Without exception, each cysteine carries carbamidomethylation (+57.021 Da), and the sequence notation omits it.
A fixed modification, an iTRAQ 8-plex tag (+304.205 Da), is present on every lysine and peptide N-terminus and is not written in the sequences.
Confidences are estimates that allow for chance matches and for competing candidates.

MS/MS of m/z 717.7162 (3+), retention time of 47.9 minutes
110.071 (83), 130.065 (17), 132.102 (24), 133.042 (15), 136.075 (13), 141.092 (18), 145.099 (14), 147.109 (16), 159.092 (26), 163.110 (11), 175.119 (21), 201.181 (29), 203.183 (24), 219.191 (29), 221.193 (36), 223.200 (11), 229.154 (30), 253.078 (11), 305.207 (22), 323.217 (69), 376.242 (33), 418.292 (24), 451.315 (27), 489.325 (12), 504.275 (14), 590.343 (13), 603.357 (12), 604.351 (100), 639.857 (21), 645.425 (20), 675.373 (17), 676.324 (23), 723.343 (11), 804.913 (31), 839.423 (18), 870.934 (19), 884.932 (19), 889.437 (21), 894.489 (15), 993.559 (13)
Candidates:
#1 ILNLGSCTVNVGDTVER (fairly high)
Modifications: only the fixed ones
Theoretical neutral mass: 2150.1308 Da
Precursor mass error: -1.9 ppm
Share of listed intensity explained: 14%
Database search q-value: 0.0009
Measured neutral mass: 2150.127 Da
Peak annotations: [(175.119, "y1"), (504.275, "y4"), (676.324, "y6"), (889.437, "y8"), (418.292, "b1"), (645.425, "b3"), (133.042, "imm(C(cam))")]

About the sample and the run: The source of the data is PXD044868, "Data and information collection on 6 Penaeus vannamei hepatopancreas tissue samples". The sample was taken from Penaeus vannamei. Sample details: material: hepatopancreas; treatment: white spot syndrome virus infection; time: 12 h post infection. Proteins were proteolysed with trypsin. The measurements were made on Q Exactive HF.